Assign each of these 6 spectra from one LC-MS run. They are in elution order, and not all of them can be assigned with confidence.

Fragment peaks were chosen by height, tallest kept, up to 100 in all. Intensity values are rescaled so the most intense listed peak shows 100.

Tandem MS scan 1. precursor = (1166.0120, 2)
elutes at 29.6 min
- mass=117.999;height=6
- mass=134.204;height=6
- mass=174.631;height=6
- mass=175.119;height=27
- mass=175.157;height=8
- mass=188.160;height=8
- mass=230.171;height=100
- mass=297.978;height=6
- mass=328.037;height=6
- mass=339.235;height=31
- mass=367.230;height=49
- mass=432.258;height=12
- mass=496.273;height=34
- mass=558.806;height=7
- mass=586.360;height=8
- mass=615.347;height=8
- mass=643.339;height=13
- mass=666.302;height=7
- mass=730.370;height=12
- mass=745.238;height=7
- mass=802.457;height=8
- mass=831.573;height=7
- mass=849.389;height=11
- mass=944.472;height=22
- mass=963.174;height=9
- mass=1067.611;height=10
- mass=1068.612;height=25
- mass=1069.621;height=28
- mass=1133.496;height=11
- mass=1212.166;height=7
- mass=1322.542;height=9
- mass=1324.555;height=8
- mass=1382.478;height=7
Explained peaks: 175.12 [y1], 432.26 [y4], 849.39 [y8], 367.23 [b1], 496.27 [b2], 643.34 [b3], 730.37 [b4], 944.47 [b6], 1322.54 [y12-CH4SO], 339.24 [a1], 615.35 [a3], 230.17 [tag ion]
Top hit: [TMT6plex]-HEFSVDM[Oxidation]TC[Carbamidomethyl]EGC[Carbamidomethyl]AEAVSR as its M+1 isotope
Confidence: probable, 90%
Competing matches: -
Matched intensity: 63%
Bonds covered: 8 of 17
Neutral mass: 2330.009 Da (M+1 peak)

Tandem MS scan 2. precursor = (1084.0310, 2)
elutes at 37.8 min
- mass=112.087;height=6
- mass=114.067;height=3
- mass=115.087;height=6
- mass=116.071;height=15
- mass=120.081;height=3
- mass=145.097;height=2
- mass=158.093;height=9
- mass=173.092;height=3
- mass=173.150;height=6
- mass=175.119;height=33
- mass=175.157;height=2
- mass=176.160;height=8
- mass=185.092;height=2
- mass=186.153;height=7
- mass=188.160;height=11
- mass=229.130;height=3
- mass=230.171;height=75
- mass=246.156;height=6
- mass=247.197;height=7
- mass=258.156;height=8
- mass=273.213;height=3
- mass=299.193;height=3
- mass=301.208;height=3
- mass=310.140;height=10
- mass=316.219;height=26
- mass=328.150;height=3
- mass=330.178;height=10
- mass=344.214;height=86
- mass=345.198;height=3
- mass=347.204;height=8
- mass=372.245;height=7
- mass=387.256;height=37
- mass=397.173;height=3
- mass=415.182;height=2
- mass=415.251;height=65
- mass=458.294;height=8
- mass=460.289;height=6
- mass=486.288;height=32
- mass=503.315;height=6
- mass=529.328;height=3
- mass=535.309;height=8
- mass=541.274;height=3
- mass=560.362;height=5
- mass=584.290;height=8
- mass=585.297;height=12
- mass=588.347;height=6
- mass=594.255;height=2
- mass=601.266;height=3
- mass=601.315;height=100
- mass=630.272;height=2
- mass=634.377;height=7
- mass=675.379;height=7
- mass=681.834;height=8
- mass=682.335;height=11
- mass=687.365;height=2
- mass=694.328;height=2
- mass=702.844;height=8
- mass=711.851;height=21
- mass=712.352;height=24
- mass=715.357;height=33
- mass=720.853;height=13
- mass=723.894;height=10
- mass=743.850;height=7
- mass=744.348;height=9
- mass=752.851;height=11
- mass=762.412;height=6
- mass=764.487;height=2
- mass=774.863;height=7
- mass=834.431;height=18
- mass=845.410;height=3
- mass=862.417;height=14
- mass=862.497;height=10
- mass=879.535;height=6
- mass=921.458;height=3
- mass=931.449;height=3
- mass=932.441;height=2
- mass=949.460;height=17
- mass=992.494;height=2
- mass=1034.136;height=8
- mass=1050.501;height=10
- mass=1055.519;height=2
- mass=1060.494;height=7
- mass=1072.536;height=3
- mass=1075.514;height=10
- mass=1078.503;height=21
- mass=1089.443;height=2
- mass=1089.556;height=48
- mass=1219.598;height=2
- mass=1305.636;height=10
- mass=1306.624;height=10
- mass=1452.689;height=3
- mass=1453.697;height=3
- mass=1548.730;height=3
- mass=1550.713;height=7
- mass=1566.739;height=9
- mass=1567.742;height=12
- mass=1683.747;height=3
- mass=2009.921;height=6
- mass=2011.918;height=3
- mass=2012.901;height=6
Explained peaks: 175.12 [y1], 246.16 [y2], 347.20 [y3], 460.29 [y4], 588.35 [y6], 675.38 [y7], 762.41 [y8], 992.49 [y10], 1089.56 [y11], 1305.64 [y13], 1452.69 [y14], 1566.74 [y15], 344.21 [b1], 415.25 [b2], 486.29 [b3], 601.32 [b4], 715.36 [b5], 949.46 [b7], 1078.50 [b8], 158.09 [y1-NH3], 229.13 [y2-NH3], 330.18 [y3-NH3], 1072.54 [y11-NH3], 1548.73 [y15-H2O], 774.86 [y15-H2O++], 584.29 [b4-NH3], 931.45 [b7-H2O], 932.44 [b7-NH3], 1060.49 [b8-H2O], 316.22 [a1], 387.26 [a2], 458.29 [a3], 687.37 [a5], 921.46 [a7], 1050.50 [a8], 1075.51 [prec-NH3++], 145.10 [internal-TA-CO], 173.09 [internal-TA], 185.09 [internal-PS], 310.14 [internal-PSE[Methyl]-H2O], 328.15 [internal-PSE[Methyl]], 415.18 [internal-PSE[Methyl]S], 112.09 [imm. R-NH3], 120.08 [imm. F], 230.17 [tag ion], 1453.70 [y14 iso1], 1567.74 [y15 iso1]
Top hit: [TMT6plex]-NAADNFSEPSE[Methyl]SSGAITAR
Confidence: probable, 85%
Competing matches: -
Matched intensity: 68%
Bonds covered: 16 of 18
Neutral mass: 2166.047 Da

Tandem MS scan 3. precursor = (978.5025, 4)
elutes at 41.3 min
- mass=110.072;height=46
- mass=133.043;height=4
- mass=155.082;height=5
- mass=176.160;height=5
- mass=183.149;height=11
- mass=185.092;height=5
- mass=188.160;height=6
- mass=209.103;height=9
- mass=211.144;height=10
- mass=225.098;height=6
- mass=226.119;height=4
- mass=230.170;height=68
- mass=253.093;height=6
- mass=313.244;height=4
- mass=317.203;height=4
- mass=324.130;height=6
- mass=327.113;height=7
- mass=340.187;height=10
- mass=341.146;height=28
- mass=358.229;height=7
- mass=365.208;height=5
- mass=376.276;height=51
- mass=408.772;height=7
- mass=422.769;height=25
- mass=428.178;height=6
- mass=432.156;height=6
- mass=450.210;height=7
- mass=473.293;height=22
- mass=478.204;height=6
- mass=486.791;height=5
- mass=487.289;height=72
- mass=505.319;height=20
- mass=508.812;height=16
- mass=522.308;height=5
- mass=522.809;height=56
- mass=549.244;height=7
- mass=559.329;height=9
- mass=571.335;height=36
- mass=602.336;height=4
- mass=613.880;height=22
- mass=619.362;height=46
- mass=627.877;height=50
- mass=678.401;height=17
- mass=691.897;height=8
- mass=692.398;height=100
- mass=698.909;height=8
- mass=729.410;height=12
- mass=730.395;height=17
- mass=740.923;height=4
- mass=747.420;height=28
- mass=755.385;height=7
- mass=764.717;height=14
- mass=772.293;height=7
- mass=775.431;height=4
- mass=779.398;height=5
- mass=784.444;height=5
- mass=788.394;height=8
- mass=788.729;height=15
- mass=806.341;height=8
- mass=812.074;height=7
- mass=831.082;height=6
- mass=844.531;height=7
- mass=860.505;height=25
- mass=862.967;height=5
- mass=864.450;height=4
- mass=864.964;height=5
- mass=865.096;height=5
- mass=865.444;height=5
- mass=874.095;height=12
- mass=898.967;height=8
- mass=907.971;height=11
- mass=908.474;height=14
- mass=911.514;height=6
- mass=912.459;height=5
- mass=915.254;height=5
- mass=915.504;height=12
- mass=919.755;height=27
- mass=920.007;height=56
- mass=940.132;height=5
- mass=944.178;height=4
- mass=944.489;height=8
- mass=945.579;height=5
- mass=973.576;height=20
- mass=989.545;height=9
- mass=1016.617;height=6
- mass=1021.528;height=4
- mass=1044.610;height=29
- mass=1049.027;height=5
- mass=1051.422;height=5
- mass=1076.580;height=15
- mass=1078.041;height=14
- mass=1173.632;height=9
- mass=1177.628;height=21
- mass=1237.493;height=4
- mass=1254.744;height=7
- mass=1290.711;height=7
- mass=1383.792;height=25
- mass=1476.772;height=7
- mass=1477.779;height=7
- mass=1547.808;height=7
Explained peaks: 376.28 [y1], 505.32 [y2], 619.36 [y3], 747.42 [y4], 860.51 [y5], 989.55 [y6], 1076.58 [y7], 1177.63 [y8], 1290.71 [y9], 1476.77 [y11], 1547.81 [y12], 358.23 [b1], 844.53 [b3], 422.77 [b3++], 973.58 [b4], 487.29 [b4++], 1044.61 [b5], 522.81 [b5++], 571.34 [b6++], 1254.74 [b7], 627.88 [b7++], 1383.79 [b8], 692.40 [b8++], 740.92 [b9++], 784.44 [b10++], 864.45 [b11++], 907.97 [b12++], 1078.04 [b16++], 764.72 [b17+++], 788.39 [b18+++], 812.07 [b19+++], 831.08 [b20+++], 874.10 [b21+++], 602.34 [y3-NH3], 729.41 [y4-H2O], 730.40 [y4-NH3], 365.21 [y4-H2O++], 775.43 [b10-H2O++], 898.97 [b12-H2O++], 945.58 [a4], 1016.62 [a5], 155.08 [internal-PG], 183.15 [internal-PL-CO], 185.09 [internal-PS], 209.10 [internal-HA], 211.14 [internal-PL], 225.10 [internal-DH-CO], 226.12 [internal-PGA], 253.09 [internal-DH], 324.13 [internal-ADH], 340.19 [internal-PLE], 341.15 [internal-PGAD], 432.16 [internal-PSC[Carbamidomethyl]S], 478.20 [internal-PGADH], 549.24 [internal-PGADHA], 110.07 [imm. H], 133.04 [imm. C(cam)], 230.17 [tag ion], 788.73 [b18+++ iso1], 908.47 [b12++ iso1], 1477.78 [y11 iso1]
Top hit: [TMT6plex]-QK[TMT6plex]EEAPLEPSC[Carbamidomethyl]SPGADHAAGEITSEIQNEK[TMT6plex] as its M+1 isotope
Confidence: secure, 99%
Competing matches: -
Matched intensity: 75%
Bonds covered: 25 of 29
Neutral mass: 3909.981 Da (M+1 peak)

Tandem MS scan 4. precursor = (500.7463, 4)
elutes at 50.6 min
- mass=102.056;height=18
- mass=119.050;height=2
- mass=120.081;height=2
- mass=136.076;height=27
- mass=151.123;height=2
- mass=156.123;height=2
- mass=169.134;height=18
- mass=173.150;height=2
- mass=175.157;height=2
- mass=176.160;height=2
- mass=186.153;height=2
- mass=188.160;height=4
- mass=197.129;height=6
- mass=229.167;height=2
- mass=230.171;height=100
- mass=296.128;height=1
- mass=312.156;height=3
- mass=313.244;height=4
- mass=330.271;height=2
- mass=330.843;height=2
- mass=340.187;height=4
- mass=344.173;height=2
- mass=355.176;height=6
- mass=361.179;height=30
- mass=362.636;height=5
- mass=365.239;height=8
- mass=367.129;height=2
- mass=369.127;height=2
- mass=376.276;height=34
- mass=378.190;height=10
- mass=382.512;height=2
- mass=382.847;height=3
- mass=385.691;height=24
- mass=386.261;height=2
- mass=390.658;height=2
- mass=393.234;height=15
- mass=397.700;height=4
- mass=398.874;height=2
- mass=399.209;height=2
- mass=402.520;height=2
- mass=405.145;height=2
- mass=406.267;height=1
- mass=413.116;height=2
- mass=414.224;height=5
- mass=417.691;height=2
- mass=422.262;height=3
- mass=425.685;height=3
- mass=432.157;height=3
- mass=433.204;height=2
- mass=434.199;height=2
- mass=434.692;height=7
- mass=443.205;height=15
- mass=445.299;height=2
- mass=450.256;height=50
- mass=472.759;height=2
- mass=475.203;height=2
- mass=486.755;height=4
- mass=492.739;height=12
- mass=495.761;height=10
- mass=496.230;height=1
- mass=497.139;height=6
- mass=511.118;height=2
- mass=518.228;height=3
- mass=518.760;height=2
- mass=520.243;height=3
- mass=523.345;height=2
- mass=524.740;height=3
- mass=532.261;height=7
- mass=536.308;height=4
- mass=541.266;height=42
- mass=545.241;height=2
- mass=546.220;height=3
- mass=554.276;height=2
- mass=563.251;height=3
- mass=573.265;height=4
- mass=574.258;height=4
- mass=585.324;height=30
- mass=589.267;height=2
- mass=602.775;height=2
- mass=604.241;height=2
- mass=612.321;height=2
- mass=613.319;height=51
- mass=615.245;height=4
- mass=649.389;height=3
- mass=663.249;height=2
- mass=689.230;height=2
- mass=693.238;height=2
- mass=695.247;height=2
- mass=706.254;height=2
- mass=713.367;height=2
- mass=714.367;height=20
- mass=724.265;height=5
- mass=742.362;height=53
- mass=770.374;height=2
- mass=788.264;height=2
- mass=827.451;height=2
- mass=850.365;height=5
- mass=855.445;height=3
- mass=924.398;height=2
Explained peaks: 376.28 [y1], 536.31 [y2], 649.39 [y3], 475.20 [y5++], 524.74 [y6++], 573.27 [y7++], 393.23 [b1], 450.26 [b2], 613.32 [b3], 742.36 [b4], 855.45 [b5], 443.21 [y5-CH4SO++], 492.74 [y6-CH4SO++], 541.27 [y7-CH4SO++], 365.24 [a1], 422.26 [a2], 585.32 [a3], 714.37 [a4], 827.45 [a5], 340.19 [internal-EIP], 497.14 [internal-PVD[Cation:Ca]M[Oxidation]], 102.06 [imm. E], 136.08 [imm. Y], 230.17 [tag ion]
Top hit: [TMT6plex]-YGYEIPVDM[Oxidation]LC[Carbamidomethyl]K[TMT6plex] with a calcium ion in place of two protons (+37.947 Da); the site is not settled
Confidence: probable, 90%
Competing matches: -
Neutral mass: 1998.956 Da

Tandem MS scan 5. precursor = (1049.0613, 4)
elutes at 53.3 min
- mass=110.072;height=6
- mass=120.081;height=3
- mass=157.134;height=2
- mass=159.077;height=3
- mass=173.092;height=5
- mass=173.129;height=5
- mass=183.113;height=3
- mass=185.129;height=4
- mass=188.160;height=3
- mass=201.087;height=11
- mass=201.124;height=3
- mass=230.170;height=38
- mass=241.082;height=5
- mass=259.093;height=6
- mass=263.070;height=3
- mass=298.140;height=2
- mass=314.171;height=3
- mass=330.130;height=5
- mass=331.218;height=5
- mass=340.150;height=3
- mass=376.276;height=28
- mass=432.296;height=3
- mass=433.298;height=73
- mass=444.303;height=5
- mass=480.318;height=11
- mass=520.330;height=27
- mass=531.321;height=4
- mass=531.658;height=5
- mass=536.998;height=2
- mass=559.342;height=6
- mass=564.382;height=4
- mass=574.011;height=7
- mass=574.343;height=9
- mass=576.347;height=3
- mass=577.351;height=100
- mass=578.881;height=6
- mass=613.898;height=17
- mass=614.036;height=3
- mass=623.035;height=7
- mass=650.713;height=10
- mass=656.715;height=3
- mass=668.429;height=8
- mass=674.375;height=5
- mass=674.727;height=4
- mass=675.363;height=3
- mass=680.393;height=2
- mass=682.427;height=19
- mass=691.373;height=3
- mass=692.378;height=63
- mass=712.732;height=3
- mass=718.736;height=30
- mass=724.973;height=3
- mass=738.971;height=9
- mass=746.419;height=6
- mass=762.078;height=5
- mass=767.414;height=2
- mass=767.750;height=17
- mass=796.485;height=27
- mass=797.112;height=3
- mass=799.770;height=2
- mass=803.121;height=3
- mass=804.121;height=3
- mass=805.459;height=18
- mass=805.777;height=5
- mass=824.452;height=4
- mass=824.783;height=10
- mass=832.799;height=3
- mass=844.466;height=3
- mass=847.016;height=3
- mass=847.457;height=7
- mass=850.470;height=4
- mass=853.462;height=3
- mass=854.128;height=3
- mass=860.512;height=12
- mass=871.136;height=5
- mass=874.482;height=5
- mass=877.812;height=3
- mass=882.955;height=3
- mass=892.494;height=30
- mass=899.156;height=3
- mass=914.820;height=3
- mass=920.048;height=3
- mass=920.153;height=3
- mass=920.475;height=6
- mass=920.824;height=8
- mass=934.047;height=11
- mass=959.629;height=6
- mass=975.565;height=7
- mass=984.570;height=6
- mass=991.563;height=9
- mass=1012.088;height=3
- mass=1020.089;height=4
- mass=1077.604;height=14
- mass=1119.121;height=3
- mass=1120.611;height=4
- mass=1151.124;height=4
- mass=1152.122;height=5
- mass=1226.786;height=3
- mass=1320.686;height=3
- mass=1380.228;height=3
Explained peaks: 376.28 [y1], 433.30 [y2], 520.33 [y3], 577.35 [y4], 692.38 [y5], 805.46 [y6], 892.49 [y7], 991.56 [y8], 1120.61 [y9], 1320.69 [y11], 331.22 [b1], 444.30 [b2], 959.63 [b5], 480.32 [b5++], 1226.79 [b8], 613.90 [b8++], 682.43 [b9++], 738.97 [b10++], 796.49 [b11++], 531.32 [b11+++], 860.51 [b12++], 574.01 [b12+++], 934.05 [b13++], 623.04 [b13+++], 984.57 [b14++], 656.72 [b14+++], 1020.09 [b15++], 680.39 [b15+++], 1077.60 [b16++], 718.74 [b16+++], 1151.12 [b17++], 767.75 [b17+++], 824.45 [b19+++], 853.46 [b20+++], 920.15 [b22+++], 559.34 [y4-H2O], 874.48 [y7-H2O], 975.57 [b14-H2O++], 157.13 [internal-LA-CO], 159.08 [internal-GT], 173.09 [internal-TA], 173.13 [internal-SL-CO], 183.11 [internal-SL-H2O], 185.13 [internal-LA], 201.09 [internal-AE], 201.12 [internal-SL], 241.08 [internal-EE-H2O], 259.09 [internal-EE], 263.07 [internal-DM[Oxidation]], 314.17 [internal-AEL], 330.13 [internal-AEE], 110.07 [imm. H], 120.08 [imm. F], 230.17 [tag ion], 531.66 [b11+++ iso1], 574.34 [b12+++ iso1], 824.78 [b19+++ iso1]
Top hit: [TMT6plex]-TIGTK[TMT6plex]PVAHIDQFTADM[Oxidation]LGSAELAEEVSLN[Deamidated]GSGK[TMT6plex] as its M+2 isotope
Confidence: probable, 90%
Competing matches: -
Matched intensity: 81%
Bonds covered: 26 of 33
Neutral mass: 4192.216 Da (M+2 peak)

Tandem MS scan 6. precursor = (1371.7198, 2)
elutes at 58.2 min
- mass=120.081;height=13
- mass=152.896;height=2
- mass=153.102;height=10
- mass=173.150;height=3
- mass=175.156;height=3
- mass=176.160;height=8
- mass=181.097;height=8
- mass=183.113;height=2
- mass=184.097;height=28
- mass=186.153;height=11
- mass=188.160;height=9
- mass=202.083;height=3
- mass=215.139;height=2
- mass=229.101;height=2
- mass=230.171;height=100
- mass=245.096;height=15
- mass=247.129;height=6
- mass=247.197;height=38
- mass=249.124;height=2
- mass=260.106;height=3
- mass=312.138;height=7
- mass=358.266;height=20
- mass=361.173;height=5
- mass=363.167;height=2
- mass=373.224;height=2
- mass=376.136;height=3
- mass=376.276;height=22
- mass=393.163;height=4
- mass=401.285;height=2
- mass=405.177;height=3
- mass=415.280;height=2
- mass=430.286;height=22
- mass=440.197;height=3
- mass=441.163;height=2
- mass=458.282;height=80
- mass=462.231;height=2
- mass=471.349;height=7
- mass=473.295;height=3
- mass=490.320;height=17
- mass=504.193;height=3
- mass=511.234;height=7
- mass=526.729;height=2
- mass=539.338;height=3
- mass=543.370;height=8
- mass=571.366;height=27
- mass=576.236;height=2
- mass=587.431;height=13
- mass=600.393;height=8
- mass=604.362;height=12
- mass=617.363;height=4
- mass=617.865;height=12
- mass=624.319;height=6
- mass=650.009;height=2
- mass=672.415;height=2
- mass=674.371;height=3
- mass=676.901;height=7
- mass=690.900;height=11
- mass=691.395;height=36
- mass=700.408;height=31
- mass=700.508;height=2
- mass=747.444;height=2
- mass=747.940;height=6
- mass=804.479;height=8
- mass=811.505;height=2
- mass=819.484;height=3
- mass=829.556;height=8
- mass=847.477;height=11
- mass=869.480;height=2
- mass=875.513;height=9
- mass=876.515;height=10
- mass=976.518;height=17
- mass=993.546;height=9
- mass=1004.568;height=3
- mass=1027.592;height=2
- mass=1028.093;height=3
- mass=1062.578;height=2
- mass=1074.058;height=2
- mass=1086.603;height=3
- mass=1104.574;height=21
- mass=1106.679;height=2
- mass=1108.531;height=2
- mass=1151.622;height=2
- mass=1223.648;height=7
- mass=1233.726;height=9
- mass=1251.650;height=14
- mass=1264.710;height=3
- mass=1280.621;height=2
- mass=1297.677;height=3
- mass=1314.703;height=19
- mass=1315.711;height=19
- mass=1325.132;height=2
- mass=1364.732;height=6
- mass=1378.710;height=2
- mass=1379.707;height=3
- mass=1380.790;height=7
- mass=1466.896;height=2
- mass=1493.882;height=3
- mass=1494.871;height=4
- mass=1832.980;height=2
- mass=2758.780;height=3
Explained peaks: 376.28 [y1], 490.32 [y2], 604.36 [y3], 691.40 [y4], 804.48 [y5], 875.51 [y6], 1378.71 [y10], 458.28 [b1], 571.37 [b2], 700.41 [b3], 847.48 [b4], 976.52 [b5], 1104.57 [b6], 1251.65 [b7], 1364.73 [b8], 358.27 [y1-H2O], 473.30 [y2-NH3], 674.37 [y4-NH3], 1314.70 [y10-CH4SO], 430.29 [a1], 543.37 [a2], 672.42 [a3], 819.48 [a4], 1223.65 [a7], 376.14 [internal-PM[Oxidation]M], 405.18 [internal-FEQ], 504.19 [internal-PM[Oxidation]MQ], 120.08 [imm. F], 230.17 [tag ion], 876.52 [y6 iso1], 1315.71 [y10-CH4SO iso1], 1379.71 [y10 iso1]
Top hit: [TMT6plex]-K[Succinyl]IEFEQFLPM[Oxidation]MQAISNNK[TMT6plex]
Confidence: uncertain, 55%
Competing matches: [TMT6plex]-K[Succinyl]IEFEQFLPMM[Oxidation]QAISNNK[TMT6plex], outside chance, 35%
Neutral mass: 2741.425 Da

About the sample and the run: The origin of the sample is Mus musculus. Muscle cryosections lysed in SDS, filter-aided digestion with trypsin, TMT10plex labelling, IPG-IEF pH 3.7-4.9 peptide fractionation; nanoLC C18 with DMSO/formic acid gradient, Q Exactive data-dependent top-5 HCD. Sample conditions: strain: C57BL/6 background; material: tibialis anterior muscle; health: mixed: healthy and Duchenne muscular dystrophy models; multiplexed genotypes: wild type, mdx, mdx52 (3 mice each); fraction: IEF fraction 37. Digestion: trypsin. Fragment spectra were generated by HCD and measured on Q Exactive.